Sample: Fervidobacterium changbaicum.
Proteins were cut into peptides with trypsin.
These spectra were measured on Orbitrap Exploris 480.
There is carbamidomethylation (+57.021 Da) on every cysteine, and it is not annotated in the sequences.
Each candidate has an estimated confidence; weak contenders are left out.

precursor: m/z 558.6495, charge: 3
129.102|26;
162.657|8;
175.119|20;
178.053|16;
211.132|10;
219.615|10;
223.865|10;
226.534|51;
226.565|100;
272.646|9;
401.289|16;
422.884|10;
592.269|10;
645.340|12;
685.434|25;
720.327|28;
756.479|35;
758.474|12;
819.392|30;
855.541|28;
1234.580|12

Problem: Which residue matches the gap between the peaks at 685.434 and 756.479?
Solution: It works out to 71.045, which fits alanine (A) (residue mass 71.037).

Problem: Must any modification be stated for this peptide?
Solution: No.

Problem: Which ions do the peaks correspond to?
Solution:
* 175.119 = y1
* 401.289 = y3
* 685.434 = y6
* 756.479 = y7
* 855.541 = y8
* 592.269 = b5
* 720.327 = b6
* 819.392 = b7

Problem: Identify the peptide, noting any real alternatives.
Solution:
1. KYDGQQVVAGNIILR (99%)

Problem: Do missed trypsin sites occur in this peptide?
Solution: 1 skipped, after K1.

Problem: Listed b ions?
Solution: b5, b6 and b7.